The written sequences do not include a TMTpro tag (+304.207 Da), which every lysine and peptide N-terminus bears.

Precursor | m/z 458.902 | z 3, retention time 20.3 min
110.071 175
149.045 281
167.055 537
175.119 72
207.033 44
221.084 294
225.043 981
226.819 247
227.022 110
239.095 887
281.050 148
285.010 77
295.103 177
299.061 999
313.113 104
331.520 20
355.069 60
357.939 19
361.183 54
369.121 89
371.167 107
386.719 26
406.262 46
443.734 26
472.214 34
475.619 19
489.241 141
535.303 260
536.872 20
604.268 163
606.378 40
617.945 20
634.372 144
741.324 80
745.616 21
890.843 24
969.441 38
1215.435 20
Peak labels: 110.071 = imm(H), 175.119 = y1, 361.183 = y3, 371.167 = y6(2+), 406.262 = b1, 443.734 = b5(2+), 472.214 = y4-NH3, 489.241 = y4, 535.303 = b2, 604.268 = y5, 606.378 = a3, 634.372 = b3, 741.324 = y6, 969.441 = y8
Putative IDs:
  TEVHDQGER (very high)
Elemental formula: C50[13C]7H92N16[15N]2O21
Cleavages seen: 7 of 8
Taxon: Bdellovibrio bacteriovorus
Observed mass: 1373.684 Da

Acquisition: The sample material stems from Bdellovibrio bacteriovorus HD100. Recorded for this sample: strain: HD100 and K-12 MG1655; material: cell pellet; genotype: wild type; medium: Ca/HEPES buffer. enzyme=trypsin. Run on Orbitrap Fusion Lumos.